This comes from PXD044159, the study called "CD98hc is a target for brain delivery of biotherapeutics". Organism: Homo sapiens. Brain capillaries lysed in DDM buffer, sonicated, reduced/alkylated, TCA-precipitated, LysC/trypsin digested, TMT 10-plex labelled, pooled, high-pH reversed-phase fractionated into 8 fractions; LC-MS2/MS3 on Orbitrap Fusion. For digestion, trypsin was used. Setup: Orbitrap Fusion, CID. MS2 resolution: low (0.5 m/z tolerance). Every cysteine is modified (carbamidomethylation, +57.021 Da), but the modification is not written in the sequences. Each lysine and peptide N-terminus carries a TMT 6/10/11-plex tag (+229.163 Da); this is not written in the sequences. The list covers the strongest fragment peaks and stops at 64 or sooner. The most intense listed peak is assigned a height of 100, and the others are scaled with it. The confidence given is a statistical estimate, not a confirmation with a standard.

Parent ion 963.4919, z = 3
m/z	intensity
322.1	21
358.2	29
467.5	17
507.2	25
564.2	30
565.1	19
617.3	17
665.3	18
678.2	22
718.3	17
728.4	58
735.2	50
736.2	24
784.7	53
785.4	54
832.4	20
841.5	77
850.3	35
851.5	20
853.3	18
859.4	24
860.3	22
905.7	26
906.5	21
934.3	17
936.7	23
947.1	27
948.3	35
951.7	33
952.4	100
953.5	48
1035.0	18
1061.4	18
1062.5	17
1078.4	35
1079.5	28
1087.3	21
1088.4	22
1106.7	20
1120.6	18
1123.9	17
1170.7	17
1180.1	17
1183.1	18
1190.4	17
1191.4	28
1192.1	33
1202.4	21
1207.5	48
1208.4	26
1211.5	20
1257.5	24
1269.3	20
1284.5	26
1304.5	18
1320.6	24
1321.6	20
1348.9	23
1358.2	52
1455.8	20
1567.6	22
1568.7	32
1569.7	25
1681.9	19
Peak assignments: 322.1: y2; 358.2: b1; 507.2: y4; 564.2: y5; 665.3: b4; 678.2: y6; 728.4: b12²⁺; 735.2: y7; 736.2: y7 iso1; 785.4: b13²⁺; 841.5: b14²⁺; 850.3: y8; 851.5: y8 iso1; 853.3: b6; 948.3: y9-NH3; 952.4: b7; 953.5: b7 iso1; 1061.4: y10-NH3; 1078.4: y10; 1079.5: y10 iso1; 1120.6: b9; 1190.4: y11-NH3; 1191.4: b21²⁺; 1207.5: y11; 1208.4: y11 iso1; 1284.5: b23²⁺; 1320.6: y12; 1321.6: y12 iso1; 1358.2: b24²⁺; 1455.8: b12; 1568.7: b13; 1569.7: b13 iso1; 1681.9: b14
Possible identities:
  QPPLSTVPADGYILELDDGNGGQFR (99%)
Modifications: only the fixed ones; Theoretical neutral mass: 2887.4555 Da; Precursor error: -0.6 ppm; Explained intensity: 62%; Backbone bonds with an ion: 16 of 24; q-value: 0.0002; Source protein: E3 ubiquitin-protein ligase TRIM9 (TRIM9, Q9C026); Protein's organism: Homo sapiens; Precursor neutral mass: 2887.454 Da; Order taken from the database: P2-L4, S5-T6, P8-A9, D10-Y12, L16-D17, G22-Q23